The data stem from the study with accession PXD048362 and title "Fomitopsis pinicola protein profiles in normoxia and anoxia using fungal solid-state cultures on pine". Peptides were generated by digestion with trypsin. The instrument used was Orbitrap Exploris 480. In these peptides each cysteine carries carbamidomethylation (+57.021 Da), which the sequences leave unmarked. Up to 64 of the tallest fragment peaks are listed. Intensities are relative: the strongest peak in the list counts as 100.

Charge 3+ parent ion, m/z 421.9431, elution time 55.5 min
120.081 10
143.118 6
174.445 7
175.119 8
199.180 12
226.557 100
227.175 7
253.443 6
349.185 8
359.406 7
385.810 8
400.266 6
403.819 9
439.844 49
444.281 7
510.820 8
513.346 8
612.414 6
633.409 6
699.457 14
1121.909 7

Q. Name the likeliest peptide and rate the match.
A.
- ILQPLSVLRPK (0.99)

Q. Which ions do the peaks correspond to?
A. 699.457: y(6); 199.180: a(2); 510.820: y(9)-NH3++; 513.346: y(4); 227.175: b(2); 400.266: y(3); 612.414: y(5)

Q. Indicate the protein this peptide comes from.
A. Zn(2)-C6 fungal-type domain-containing protein (DAEQUDRAFT_732911, A0A165LCI5, Daedalea quercina), residues 298 to 308 (other genes whose proteins hold it: 1).

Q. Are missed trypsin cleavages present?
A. No missed sites.

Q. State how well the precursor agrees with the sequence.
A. Calculated m/z 421.9431 implies an error of 0.0 ppm.

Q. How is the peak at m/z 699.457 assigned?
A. The signal at m/z 699.457 corresponds to y(6), namely the last 6 residues (SVLRPK), charge 1+.